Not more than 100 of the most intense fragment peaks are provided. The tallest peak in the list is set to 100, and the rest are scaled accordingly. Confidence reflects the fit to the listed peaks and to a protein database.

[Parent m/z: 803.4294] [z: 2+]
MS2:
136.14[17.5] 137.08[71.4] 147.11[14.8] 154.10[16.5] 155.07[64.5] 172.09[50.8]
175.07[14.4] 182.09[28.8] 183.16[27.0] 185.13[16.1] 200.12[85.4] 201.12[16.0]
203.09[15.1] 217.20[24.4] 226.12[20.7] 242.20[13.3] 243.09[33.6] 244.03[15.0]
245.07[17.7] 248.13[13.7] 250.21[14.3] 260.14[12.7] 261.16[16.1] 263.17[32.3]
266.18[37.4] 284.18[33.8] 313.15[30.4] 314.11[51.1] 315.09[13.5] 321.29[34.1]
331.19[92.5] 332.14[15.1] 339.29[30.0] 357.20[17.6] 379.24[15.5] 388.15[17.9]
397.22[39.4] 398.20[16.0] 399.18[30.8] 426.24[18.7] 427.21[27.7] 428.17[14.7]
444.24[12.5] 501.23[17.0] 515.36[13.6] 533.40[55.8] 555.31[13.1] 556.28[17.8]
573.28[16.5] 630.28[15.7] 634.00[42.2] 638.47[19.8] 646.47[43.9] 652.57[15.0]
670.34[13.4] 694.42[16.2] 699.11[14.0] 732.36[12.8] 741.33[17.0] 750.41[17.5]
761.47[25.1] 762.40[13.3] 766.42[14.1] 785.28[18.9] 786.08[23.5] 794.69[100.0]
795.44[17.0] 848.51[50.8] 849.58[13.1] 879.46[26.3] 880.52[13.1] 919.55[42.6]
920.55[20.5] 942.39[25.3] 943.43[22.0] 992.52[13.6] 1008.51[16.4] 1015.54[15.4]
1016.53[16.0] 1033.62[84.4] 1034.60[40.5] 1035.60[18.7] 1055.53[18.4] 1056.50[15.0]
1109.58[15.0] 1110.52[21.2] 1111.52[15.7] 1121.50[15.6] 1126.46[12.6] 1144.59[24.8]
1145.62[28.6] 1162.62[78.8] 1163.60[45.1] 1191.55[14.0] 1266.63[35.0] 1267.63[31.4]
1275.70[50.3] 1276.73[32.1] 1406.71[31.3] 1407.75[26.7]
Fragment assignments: 155.07: y1, 284.18: y2, 397.22: y3, 533.40: y4, 646.47: y5, 761.47: y6, 848.51: y7, 919.55: y8, 1033.62: y9, 1162.62: y10, 1275.70: y11, 638.47: y11^2, 1406.71: y12, 200.12: b2, 331.19: b3, 444.24: b4, 573.28: b5, 137.08: y1-18, 379.24: y3-18, 515.36: y4-18, 1015.54: y9-18, 1016.53: y9-17, 1144.59: y10-18, 1145.62: y10-17, 182.09: b2-18, 313.15: b3-18, 314.11: b3-17, 426.24: b4-18, 427.21: b4-17, 555.31: b5-18, 556.28: b5-17, 670.34: b6-17, 741.33: b7-17, 942.39: b9-18, 1055.53: b10-18, 1191.55: b11-18, 172.09: a2, 794.69: precursor-18^2, 762.40: y6+i, 849.58: y7+i, 920.55: y8+i, 1034.60: y9+i, 1163.60: y10+i, 1276.73: y11+i, 1407.75: y12+i
Candidate sequences: {"QAMLENASDIK[Label:13C(6)15N(2)]LEK[Label:13C(6)15N(2)]": 0.99}
Theoretical neutral mass: 1604.8415 Da | Precursor mass error: +1.7 ppm | Backbone bonds with an ion: 12 of 13 | Protein's organism: Homo sapiens | Order not shown by the fragments: Q1-A2

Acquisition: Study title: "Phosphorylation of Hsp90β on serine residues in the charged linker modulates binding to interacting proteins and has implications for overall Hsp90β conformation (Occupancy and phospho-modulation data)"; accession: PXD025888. Sample origin: Homo sapiens. Run on Orbitrap Fusion. Fragment tolerance: 0.5 m/z.